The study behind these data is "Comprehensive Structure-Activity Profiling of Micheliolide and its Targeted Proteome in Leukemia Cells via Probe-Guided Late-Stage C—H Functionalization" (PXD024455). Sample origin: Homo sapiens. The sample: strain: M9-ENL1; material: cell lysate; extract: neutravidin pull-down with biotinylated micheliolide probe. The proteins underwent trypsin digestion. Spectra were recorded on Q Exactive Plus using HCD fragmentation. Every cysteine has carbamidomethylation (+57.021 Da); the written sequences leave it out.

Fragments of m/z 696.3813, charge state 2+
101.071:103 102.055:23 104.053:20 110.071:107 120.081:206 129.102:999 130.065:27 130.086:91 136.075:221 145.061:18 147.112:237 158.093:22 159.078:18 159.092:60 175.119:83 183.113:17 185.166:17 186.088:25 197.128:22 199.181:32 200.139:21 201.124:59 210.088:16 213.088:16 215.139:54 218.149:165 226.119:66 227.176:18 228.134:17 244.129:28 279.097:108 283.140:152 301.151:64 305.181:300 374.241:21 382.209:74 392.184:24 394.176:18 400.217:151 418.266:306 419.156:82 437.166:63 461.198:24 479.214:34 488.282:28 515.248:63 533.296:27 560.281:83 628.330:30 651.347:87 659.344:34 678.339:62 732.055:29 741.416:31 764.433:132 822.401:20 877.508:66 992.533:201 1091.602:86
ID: GDKVDILYNNIK, probability 0.99
PTMs: none
Intensity explained: 53%
Bond coverage: 8 of 11
Source protein: FACT complex subunit SPT16 (SUPT16H, Q9Y5B9)
Observed mass: 1390.748 Da
Residues the ladder does not order: G1-K3, N10-I11
Identified fragments:
147.112,y1
374.241,y3
488.282,y4
651.347,y5
764.433,y6
877.508,y7
992.533,y8
1091.602,y9
301.151,b3
400.217,b4
515.248,b5
628.330,b6
741.416,b7
129.102,y1-H2O
130.086,y1-NH3
659.344,y11-NH3^2
283.140,b3-H2O
382.209,b4-H2O
145.061,a2
136.075,imm(Y)